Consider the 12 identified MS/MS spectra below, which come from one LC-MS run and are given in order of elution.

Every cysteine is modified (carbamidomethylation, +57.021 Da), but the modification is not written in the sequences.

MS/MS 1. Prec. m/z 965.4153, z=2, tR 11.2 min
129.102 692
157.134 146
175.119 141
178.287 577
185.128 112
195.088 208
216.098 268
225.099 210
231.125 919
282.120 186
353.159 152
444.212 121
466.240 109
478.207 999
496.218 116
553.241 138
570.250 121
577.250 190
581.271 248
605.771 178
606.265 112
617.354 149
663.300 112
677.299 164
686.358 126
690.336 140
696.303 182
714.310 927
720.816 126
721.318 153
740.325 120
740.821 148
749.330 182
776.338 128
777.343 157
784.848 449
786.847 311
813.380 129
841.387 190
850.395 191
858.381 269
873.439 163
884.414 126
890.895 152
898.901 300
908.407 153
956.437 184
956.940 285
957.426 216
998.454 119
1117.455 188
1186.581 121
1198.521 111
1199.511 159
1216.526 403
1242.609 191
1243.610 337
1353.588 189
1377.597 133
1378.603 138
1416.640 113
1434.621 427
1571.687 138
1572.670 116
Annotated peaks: y6 at 577.25, y7 +H at 714.31, y8 +V at 813.38, y9 +A at 884.41, y10 +N at 998.45, y13 +SYE at 1377.60, y14 +G at 1434.62, y15 +H at 1571.69, y16++ +K at 850.40, b4 at 496.22, b5 +G at 553.24, b10 at 1117.46, b11 +V at 1216.53, b12 +H at 1353.59, b12++ at 677.30, b13++ +S at 720.82, b14++ +G at 749.33, b15++ +A at 784.85, b16++ +L at 841.39, b17++ +D at 898.90, y7-H2O at 696.30, y15-H2O++ at 777.34, b4-H2O at 478.21, b11-H2O at 1198.52, b11-NH3 at 1199.51, b14-H2O++ at 740.33, b14-NH3++ at 740.82, b15-NH3++ at 776.34, int AL-CO at 157.13, int AL at 185.13, int HG at 195.09, int SGA at 216.10, int HS at 225.10, int HGS at 282.12, int HSGA at 353.16, b13++ iso1 at 721.32, y13 iso1 at 1378.60
Rank 1: DDKHGSYENAVHSGALDD
Match probability: 99%
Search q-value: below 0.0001; Residues whose order the peaks leave open: S6-E8

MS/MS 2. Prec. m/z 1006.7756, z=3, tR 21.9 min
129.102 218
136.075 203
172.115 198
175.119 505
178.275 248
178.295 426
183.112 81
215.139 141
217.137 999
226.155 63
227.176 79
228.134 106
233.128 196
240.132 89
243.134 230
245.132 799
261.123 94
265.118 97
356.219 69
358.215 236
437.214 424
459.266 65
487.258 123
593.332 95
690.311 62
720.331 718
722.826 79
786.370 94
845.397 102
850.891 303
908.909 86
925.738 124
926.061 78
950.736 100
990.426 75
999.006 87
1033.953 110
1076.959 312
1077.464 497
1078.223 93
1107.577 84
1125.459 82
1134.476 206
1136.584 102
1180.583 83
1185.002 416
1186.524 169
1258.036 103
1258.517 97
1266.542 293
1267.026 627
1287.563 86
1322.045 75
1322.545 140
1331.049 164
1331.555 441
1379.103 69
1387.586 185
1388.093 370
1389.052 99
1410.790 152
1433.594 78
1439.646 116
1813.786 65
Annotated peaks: y1 +R at 175.12, y3 +FD at 437.21, y6 +APD at 720.33, y13++ at 786.37, y14++ +E at 850.89, y18++ at 1076.96, y19++ +D at 1134.48, y20++ +T at 1185.00, y21++ +Y at 1266.54, y22++ +E at 1331.05, y23++ +L at 1387.59, b2 +ML at 245.13, b3 +L at 358.22, b4 +E at 487.26, y22-H2O++ at 1322.05, y22-NH3++ at 1322.55, a2 at 217.14, a4 at 459.27, int LE-CO at 215.14, int LL at 227.18, int LE at 243.13, int YT at 265.12, int LLE at 356.22, Y immonium at 136.08, y18++ iso1 at 1077.46, y22++ iso1 at 1331.56, y23++ iso1 at 1388.09
Rank 1: MLLEYTDSSYDEKRYTMGDAPDFDR
Match probability: 90%
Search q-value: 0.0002; Residues whose order the peaks leave open: M1-L2, S8-D11, K13-D19, A20-D22, F23-D24

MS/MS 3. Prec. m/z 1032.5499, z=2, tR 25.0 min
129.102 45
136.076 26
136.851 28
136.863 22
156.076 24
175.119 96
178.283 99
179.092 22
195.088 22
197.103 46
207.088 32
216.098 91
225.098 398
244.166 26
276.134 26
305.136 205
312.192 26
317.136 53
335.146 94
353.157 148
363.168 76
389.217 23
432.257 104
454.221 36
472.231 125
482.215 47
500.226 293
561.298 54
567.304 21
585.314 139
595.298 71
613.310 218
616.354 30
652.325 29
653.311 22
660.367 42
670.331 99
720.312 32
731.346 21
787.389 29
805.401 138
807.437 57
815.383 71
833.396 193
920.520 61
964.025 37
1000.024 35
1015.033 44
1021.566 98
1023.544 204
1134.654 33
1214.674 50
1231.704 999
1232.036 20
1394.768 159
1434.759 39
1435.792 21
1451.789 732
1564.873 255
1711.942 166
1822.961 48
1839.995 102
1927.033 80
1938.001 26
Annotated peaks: y1 +R at 175.12, y3 +KE at 432.26, y4 +E at 561.30, y5 +V at 660.37, y6 +F at 807.44, y7 +L at 920.52, y8 +T at 1021.57, y9 +I at 1134.65, y10 +P at 1231.70, y10++ at 616.35, y11 +Y at 1394.77, y12 +G at 1451.79, y13 +I at 1564.87, y14 +F at 1711.94, y15 +Q at 1840.00, y16 +S at 1927.03, y16++ at 964.03, b2 +HS at 225.10, b3 +Q at 353.16, b4 +F at 500.23, b5 +I at 613.31, b6 +G at 670.33, b7 +Y at 833.40, y10-NH3 at 1214.67, y12-NH3 at 1434.76, y15-NH3 at 1822.96, b2-H2O at 207.09, b3-H2O at 335.15, b4-H2O at 482.22, b5-H2O at 595.30, b6-H2O at 652.33, b7-H2O at 815.38, a2 at 197.10, a4 at 472.23, a5 at 585.31, a7 at 805.40, precursor-H2O++ at 1023.54, int SQ at 216.10, int QF at 276.13, int PIT at 312.19, int SQF at 363.17, int QFI at 389.22, Y immonium at 136.08
Rank 1: HSQFIGYPITLFVEKER
Match probability: 99%
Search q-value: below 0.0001; Residues whose order the peaks leave open: K15-E16

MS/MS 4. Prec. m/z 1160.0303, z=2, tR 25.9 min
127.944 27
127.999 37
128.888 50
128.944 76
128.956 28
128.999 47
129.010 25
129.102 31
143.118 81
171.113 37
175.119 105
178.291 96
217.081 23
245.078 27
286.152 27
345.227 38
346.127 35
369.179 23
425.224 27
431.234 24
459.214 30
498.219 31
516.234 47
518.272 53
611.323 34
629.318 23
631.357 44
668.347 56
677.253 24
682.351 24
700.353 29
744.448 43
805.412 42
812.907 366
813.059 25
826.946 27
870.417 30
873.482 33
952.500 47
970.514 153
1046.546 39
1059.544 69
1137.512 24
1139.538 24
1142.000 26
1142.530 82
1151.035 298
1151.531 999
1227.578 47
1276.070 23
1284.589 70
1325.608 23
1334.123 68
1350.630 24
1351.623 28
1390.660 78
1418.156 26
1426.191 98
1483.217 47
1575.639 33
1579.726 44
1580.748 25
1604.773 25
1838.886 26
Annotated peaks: y1 +R at 175.12, y4 +GAQ at 431.23, y5 +S at 518.27, y6 +L at 631.36, y7 +I at 744.45, y8 +E at 873.48, y10 +GE at 1059.54, y14++ at 812.91, y15++ +D at 870.42, b13 at 1575.64, y2-NH3 at 286.15, b6-H2O at 677.25, precursor-H2O++ at 1151.04, precursor-NH3++ at 1151.53
Rank 1: QSNSYDMFMRGEEILSGAQR
Match probability: 90%
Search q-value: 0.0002; Residues whose order the peaks leave open: Q1-Y5, M7-R10, G11-E12, G17-Q19

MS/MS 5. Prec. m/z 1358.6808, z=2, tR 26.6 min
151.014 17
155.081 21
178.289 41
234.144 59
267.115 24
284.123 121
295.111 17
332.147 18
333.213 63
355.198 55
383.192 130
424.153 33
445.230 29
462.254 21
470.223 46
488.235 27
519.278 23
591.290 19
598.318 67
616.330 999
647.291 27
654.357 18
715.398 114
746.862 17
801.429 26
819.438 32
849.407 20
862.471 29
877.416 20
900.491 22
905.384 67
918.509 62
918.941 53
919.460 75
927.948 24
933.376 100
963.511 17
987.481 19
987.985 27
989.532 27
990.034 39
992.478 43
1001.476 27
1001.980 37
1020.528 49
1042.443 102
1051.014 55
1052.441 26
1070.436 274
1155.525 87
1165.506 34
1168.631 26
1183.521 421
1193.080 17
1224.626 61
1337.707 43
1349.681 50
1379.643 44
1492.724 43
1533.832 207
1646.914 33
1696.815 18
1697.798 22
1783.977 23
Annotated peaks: y2 +SK at 234.14, y3 +V at 333.21, y4 +E at 462.25, y5 +G at 519.28, y6 +P at 616.33, y7 +V at 715.40, y8 +F at 862.47, y9 +T at 963.51, y10 +G at 1020.53, y12 +GF at 1224.63, y13 +L at 1337.71, y15 +PV at 1533.83, y16 +I at 1646.91, y17 +H at 1783.98, y19++ +GH at 989.53, b2 +YM at 295.11, b3 +E at 424.15, b8 at 933.38, b9 +H at 1070.44, b10 +I at 1183.52, b12 +PV at 1379.64, b13 +L at 1492.72, b13++ at 746.86, b15 +GF at 1696.82, b16++ +G at 877.42, b17++ +T at 927.95, b18++ +F at 1001.48, b19++ +V at 1051.01, y4-NH3 at 445.23, y6-H2O at 598.32, b10-H2O at 1165.51, b17-H2O++ at 918.94, b18-H2O++ at 992.48, a2 at 267.12, a8 at 905.38, a9 at 1042.44, a10 at 1155.53, precursor-H2O++ at 1349.68, int PG at 155.08, int PGE at 284.12, int GHH at 332.15, int VPGE at 383.19, int PGEVS at 470.22, y19++ iso1 at 990.03, b18++ iso1 at 1001.98
Rank 1: YMELSDGHHIPVLGFGTFVPGEVSK
Match probability: 99%
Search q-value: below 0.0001; Residues whose order the peaks leave open: Y1-M2, L4-D6, G7-H8, P11-V12, G14-F15, S24-K25

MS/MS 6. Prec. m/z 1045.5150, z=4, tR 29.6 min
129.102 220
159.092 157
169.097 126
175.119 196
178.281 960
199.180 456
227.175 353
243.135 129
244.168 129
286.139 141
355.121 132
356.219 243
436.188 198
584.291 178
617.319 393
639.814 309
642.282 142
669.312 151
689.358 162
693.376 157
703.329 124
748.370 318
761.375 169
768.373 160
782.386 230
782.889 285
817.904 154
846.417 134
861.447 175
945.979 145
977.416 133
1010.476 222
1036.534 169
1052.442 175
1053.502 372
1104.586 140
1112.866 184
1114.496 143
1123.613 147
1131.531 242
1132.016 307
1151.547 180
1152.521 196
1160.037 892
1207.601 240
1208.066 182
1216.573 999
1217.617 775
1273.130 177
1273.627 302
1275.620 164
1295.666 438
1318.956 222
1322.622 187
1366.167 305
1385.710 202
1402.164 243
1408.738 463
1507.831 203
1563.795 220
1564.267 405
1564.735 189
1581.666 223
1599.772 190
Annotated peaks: y3 +CEK at 436.19, y6 +AQL at 748.37, y7 +I at 861.45, y16++ at 1010.48, y18++ +NQ at 1131.53, y19++ +G at 1160.04, y20++ +L at 1216.57, y21++ +I at 1273.13, y23++ +DA at 1366.17, b2 +LL at 227.18, b3 +E at 356.22, b9 at 1053.50, b11++ +PQ at 639.81, b12++ +V at 689.36, b14 +AD at 1563.80, b14++ at 782.39, b15++ +A at 817.90, y1-H2O at 129.10, y19-NH3++ at 1151.55, y20-H2O++ at 1207.60, y20-NH3++ at 1208.07, a2 at 199.18, int VAD at 286.14, b14++ iso1 at 782.89, y21++ iso1 at 1273.63
Rank 1: LLEMNLMHAPQVADAILGNQMFTHYDRAHIAQLCEK
Match probability: 90%
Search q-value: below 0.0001; Residues whose order the peaks leave open: M4-A9, P10-Q11, N19-Q20, M21-H29, A31-L33, C34-K36

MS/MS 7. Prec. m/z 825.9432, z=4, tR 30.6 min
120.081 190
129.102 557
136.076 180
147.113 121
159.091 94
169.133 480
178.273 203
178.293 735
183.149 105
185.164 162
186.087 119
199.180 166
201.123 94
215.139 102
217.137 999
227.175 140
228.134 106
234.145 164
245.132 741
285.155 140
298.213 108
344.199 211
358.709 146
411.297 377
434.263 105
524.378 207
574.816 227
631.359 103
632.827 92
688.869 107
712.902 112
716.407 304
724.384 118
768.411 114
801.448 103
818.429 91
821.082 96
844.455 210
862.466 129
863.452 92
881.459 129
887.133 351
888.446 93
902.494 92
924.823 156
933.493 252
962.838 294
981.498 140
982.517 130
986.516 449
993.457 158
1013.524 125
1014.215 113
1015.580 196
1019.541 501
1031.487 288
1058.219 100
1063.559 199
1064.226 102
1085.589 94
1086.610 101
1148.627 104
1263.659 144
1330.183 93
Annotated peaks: y1 +K at 147.11, y2 +S at 234.15, y4 +SL at 434.26, y8 at 862.47, y9 +A at 933.49, y11 +SK at 1148.63, y11++ at 574.82, y12 +D at 1263.66, y13++ +L at 688.87, y14++ +A at 724.38, y25++ at 1330.18, y25+++ at 887.13, y26+++ +I at 924.82, y27+++ +N at 962.84, y28+++ +A at 986.52, b2 +IM at 245.13, b3 +V at 344.20, b19++ at 1019.54, y1-H2O at 129.10, y8-H2O at 844.46, b9-H2O at 981.50, b15-H2O++ at 818.43, a2 at 217.14, int AN at 186.09, int LS at 201.12, int NI at 228.13, int VAN at 285.16
Rank 1: IMVANIEEVLQRGEALSALDSKANNLSSLSK
Match probability: 90%
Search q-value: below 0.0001; Residues whose order the peaks leave open: I1-M2, E7-S17, S21-K22, N24-S27, S28-L29

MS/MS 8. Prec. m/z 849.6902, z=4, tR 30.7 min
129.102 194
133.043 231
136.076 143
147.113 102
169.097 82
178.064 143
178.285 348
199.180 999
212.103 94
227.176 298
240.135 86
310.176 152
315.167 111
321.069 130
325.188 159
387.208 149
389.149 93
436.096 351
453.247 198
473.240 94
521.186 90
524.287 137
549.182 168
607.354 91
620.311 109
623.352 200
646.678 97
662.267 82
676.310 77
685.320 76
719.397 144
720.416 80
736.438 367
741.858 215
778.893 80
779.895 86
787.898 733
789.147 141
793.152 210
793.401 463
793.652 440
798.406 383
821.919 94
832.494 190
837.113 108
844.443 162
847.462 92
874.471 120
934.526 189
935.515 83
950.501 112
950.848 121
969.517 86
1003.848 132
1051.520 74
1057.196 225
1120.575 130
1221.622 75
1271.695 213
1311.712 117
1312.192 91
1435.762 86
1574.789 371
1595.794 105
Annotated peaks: y1 +K at 147.11, y2 +Y at 310.18, y3 +Y at 473.24, y4 +F at 620.31, y6 +KV at 847.46, y9 +GES at 1120.58, y10 +T at 1221.62, y14 at 1574.79, y14++ at 787.90, y15++ +I at 844.44, y17++ +HL at 969.52, y17+++ at 646.68, y23+++ at 874.47, y25+++ +DI at 950.50, y26+++ +C at 1003.85, y27+++ +C at 1057.20, y27++++ at 793.15, b2 +LI at 227.18, b3 +C at 387.21, b5 +CD at 662.27, b13 at 1595.79, b13++ at 798.41, y1-H2O at 129.10, y14-H2O++ at 778.89, a2 at 199.18, int PA at 169.10, int PAA at 240.14, int CC at 321.07, int CDI at 389.15, int CCD at 436.10, int ICCD at 549.18, C(cam) immonium at 133.04, Y immonium at 136.08, y27++++ iso1 at 793.40, y27++++ iso2 at 793.65
Rank 1: LICCDILDVLDKHLIPAANTGESKVFYYK
Match probability: 99%
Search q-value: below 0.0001; Residues whose order the peaks leave open: L7-K12, P16-N19, G21-S23, K24-V25

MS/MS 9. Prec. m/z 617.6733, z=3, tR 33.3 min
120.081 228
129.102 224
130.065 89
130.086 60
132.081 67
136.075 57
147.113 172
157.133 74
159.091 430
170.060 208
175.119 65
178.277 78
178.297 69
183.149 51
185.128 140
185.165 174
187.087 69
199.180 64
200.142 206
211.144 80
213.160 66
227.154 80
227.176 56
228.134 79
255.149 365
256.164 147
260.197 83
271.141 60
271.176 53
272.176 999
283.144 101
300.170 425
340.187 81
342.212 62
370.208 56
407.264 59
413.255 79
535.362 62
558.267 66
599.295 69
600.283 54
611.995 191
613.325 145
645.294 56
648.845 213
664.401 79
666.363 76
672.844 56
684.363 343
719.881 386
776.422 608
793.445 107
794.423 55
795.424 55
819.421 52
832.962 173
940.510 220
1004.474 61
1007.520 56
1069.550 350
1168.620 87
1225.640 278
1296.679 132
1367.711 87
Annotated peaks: y1 +K at 147.11, y2 +L at 260.20, y3 +F at 407.26, y4 +K at 535.36, y5 +E at 664.40, y6 +E at 793.45, y7 +F at 940.51, y8 +E at 1069.55, y9 +V at 1168.62, y10 +G at 1225.64, y10++ at 613.33, y11 +A at 1296.68, y11++ at 648.85, y12 +A at 1367.71, y12++ at 684.36, y13++ +A at 719.88, y14++ +L at 776.42, y15++ +L at 832.96, b2 +WL at 300.17, b3 +L at 413.26, y1-H2O at 129.10, y1-NH3 at 130.09, a2 at 272.18, precursor-NH3+++ at 612.00, int LA-CO at 157.13, int LA at 185.13, int LL-CO at 199.18, int LL at 227.18, int AGV at 228.13, int LAA at 256.16, int AAAG at 271.14, F immonium at 120.08, W immonium at 159.09
Rank 1: WLLAAAGVEFEEKFLK
Match probability: 99%
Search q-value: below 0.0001; Residues whose order the peaks leave open: none

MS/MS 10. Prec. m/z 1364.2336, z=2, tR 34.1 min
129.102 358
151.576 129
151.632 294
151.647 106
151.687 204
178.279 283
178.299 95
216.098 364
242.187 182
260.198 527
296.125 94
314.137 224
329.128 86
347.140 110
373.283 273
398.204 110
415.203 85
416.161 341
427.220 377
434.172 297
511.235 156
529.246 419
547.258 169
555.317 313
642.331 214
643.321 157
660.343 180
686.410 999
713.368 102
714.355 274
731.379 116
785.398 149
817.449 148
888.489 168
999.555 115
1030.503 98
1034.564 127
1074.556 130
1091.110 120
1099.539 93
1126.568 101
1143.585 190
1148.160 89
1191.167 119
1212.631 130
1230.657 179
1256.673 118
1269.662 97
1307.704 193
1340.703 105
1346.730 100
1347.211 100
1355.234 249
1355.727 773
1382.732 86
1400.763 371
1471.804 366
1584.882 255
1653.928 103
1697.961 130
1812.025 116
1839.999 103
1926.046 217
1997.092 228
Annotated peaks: y2 +KL at 260.20, y3 +L at 373.28, y6 +PSE at 686.41, y7 +M at 817.45, y8 +A at 888.49, y10 +GE at 1074.56, y11 +R at 1230.66, y13 +GL at 1400.76, y14 +A at 1471.80, y15 +L at 1584.88, y16 +L at 1697.96, y17 +N at 1812.03, y18 +N at 1926.05, y19 +A at 1997.09, y20++ +A at 1034.56, y21++ +L at 1091.11, y23++ +SL at 1191.17, b2 +NT at 216.10, b3 +M at 347.14, b4 +S at 434.17, b5 +L at 547.26, b6 +L at 660.34, b7 +A at 731.38, b10 +ANN at 1030.50, b11 +L at 1143.59, b12 +L at 1256.67, b16 at 1653.93, b18 +GE at 1840.00, y2-H2O at 242.19, b3-H2O at 329.13, b4-H2O at 416.16, b5-H2O at 529.25, b6-H2O at 642.33, b6-NH3 at 643.32, b7-H2O at 713.37, b7-NH3 at 714.36, b8-NH3 at 785.40, b11-NH3 at 1126.57, precursor-H2O++ at 1355.23, precursor-NH3++ at 1355.73, int PSE-H2O at 296.13, int PSE at 314.14, int PSEL at 427.22, int PSELK at 555.32
Rank 1: NTMSLLAANNLLAGLRGEAMPSELKL
Match probability: 99%
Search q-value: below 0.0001; Residues whose order the peaks leave open: N1-T2, G14-L15, G17-E18, P21-E23, K25-L26

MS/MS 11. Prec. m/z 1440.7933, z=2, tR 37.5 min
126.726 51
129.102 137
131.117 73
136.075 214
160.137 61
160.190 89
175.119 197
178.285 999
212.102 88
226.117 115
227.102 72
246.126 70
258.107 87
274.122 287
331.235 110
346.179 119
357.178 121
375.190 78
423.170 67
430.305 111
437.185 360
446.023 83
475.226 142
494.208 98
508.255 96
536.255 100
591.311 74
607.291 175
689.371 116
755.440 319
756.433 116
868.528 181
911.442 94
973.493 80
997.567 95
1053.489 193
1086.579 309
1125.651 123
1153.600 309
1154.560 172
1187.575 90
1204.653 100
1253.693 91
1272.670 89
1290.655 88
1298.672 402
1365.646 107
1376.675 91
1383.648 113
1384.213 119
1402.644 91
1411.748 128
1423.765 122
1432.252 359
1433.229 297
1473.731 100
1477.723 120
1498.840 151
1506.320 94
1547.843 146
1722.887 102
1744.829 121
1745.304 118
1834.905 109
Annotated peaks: y1 +R at 175.12, y6 at 755.44, y7 +L at 868.53, y8 +E at 997.57, y9 +K at 1125.65, y22++ at 1253.69, b4 at 375.19, b12 at 1187.58, b3-H2O at 258.11, b4-H2O at 357.18, b14-H2O at 1383.65, precursor-NH3++ at 1432.25
Rank 1: STSVVEQGGIQTVDQLIKELPELLQR
Match probability: 90%
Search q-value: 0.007; Residues whose order the peaks leave open: S1-V4, V5-T12, V13-I17, P21-Q25
Further peaks fit a co-eluting peptide: LCYVALDFEQEMATAASSSSLEKSYELPDGQVITIGNER (3+), giving b2 at 274.12, b3 at 437.19, y4 at 475.23, b4 at 536.26, b5 at 607.29, y12 at 1298.67, y13 at 1411.75

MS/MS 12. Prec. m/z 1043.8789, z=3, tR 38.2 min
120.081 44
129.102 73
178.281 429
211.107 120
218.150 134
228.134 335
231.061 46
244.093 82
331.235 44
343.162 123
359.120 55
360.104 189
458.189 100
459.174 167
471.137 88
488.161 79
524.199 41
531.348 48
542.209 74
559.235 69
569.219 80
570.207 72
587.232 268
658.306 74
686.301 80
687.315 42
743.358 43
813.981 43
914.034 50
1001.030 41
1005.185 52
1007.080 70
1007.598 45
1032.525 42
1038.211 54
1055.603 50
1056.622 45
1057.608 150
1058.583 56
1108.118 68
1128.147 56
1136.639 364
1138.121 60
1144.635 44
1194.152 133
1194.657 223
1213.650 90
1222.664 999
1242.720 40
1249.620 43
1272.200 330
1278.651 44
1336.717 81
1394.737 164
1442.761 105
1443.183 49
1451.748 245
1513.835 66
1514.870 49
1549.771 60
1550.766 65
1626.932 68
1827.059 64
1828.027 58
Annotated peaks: y2 +AK at 218.15, y3 +I at 331.24, y5 +SL at 531.35, y11 at 1242.72, y14 +AAE at 1513.84, y15 +L at 1626.93, y15++ at 813.98, y17 +TV at 1827.06, y17++ at 914.03, y19++ +SV at 1007.08, y20++ +T at 1057.61, y21++ +T at 1108.12, y22++ +G at 1136.64, y23++ +D at 1194.15, y24++ +G at 1222.66, y25++ +V at 1272.20, y26++ +E at 1336.72, y28++ +DD at 1451.75, b2 +VQ at 228.13, b3 +D at 343.16, b4 +D at 458.19, b5 +E at 587.23, b6 +V at 686.30, y1-H2O at 129.10, y22-NH3++ at 1128.15, y24-H2O++ at 1213.65, y28-H2O++ at 1442.76, b2-NH3 at 211.11, b5-H2O at 569.22, b5-NH3 at 570.21, a5 at 559.24, a6 at 658.31, precursor-NH3+++ at 1038.21, int DD at 231.06, int QD at 244.09, int QDD at 359.12, int DDE at 360.10, int DDEV at 459.17, int QDDE at 488.16, y23++ iso1 at 1194.66
Rank 1: VQDDEVGDGTTSVTVLAAELLREAESLIAK
Match probability: 99%
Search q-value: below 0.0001; Residues whose order the peaks leave open: V1-Q2, S12-V13, T14-V15, A17-E19, L20-E25, S26-L27, A29-K30

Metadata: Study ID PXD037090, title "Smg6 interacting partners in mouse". The sample under study is from Mus musculus. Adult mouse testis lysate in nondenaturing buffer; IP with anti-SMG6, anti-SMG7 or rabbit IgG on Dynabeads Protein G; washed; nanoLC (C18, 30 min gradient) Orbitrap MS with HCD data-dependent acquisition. Experimental condition: material: chromatoid body from testis; genotype: Smg6 germ-cell conditional knockout (Ngn3-Cre); extract: DDX4 immunoprecipitation (chromatoid body isolation). Cleaved with trypsin. Instrument: LTQ Orbitrap Elite (fragmentation by HCD).